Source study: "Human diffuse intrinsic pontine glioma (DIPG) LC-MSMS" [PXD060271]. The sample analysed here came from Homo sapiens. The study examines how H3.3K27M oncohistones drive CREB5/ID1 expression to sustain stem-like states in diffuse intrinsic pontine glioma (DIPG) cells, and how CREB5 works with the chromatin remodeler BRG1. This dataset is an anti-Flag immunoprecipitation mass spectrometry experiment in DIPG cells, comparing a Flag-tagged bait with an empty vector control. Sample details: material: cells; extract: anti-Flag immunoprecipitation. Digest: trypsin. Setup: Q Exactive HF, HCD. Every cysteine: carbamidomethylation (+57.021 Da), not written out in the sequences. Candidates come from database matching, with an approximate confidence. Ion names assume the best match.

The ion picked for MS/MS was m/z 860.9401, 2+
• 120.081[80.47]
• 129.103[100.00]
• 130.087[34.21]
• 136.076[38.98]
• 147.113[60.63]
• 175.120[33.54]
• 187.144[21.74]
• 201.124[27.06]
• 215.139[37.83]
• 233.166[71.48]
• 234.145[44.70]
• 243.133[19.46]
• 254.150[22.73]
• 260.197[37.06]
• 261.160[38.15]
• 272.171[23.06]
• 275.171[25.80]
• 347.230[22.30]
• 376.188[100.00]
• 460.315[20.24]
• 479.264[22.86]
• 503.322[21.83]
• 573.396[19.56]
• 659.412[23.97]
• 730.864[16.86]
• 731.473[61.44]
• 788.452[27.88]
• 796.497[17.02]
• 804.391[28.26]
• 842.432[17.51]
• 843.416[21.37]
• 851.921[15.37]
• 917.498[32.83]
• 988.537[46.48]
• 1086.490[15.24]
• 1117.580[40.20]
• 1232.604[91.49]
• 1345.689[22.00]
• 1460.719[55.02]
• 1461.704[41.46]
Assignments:
147.113,y1 +K
260.197,y2 +L
503.322,y4 +KD
659.412,y6 +GV
788.452,y7 +E
917.498,y8 +E
988.537,y9 +A
1117.580,y10 +E
1232.604,y11 +D
1345.689,y12 +I
1460.719,y13 +D
730.864,y13^2+
261.160,b2 +IF
376.188,b3 +D
129.103,y1-H2O
130.087,y1-NH3
233.166,a2
120.081,imm(F)
Peptide: IFDIDEAEEGVKDLK (0.99)
PTMs: none | Mass error: +5.2 ppm | Share of listed intensity explained: 60% | Protein match: Eukaryotic translation initiation factor 2 subunit 2 (EIF2S2, P20042) | Precursor neutral mass: 1719.866 Da